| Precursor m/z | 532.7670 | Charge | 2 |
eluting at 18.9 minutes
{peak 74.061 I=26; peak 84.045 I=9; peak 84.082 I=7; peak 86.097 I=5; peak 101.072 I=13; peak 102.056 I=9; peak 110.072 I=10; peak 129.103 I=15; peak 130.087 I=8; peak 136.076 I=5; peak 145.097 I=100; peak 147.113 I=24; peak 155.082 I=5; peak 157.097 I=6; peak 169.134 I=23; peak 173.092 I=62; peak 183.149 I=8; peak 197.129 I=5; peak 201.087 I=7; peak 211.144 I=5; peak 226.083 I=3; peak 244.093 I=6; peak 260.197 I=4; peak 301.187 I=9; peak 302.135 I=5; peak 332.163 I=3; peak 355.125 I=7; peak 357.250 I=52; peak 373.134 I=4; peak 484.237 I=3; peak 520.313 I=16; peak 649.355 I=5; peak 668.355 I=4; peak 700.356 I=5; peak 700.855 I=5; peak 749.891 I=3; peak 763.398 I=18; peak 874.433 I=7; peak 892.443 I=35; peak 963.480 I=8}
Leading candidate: TAENEYPIK (near certain)
Mods: none
Calculated monoisotopic mass: 1063.5186 Da
Source protein: DNA gyrase subunit A (gyrA, A0A6L9JT02)
Position in protein: 756-764
Protein's organism: Photorhabdus laumondii
Observed mass: 1063.519 Da
Peak assignments:
y1	147.113
y2	260.197
y3	357.250
y4	520.313
y5	649.355
y6	763.398
y7	892.443
y8	963.480
b2	173.092
b3	302.135
y1-H2O	129.103
y1-NH3	130.087
y7-H2O	874.433
b2-H2O	155.082
a1	74.061
a2	145.097
internal-PI-CO	183.149
internal-AE	201.087
internal-PI	211.144
internal-EN-H2O	226.083
internal-EN	244.093
internal-ENE-H2O	355.125
internal-ENE	373.134
Imm-E-H2O	84.045
Imm-K-NH3	84.082
Imm-L/I	86.097
Imm-E	102.056
Imm-Y	136.076

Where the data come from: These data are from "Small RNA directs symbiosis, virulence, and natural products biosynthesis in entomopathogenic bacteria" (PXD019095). Species of origin: Photorhabdus laumondii. The enzyme used for digestion was trypsin. The data come from Q Exactive.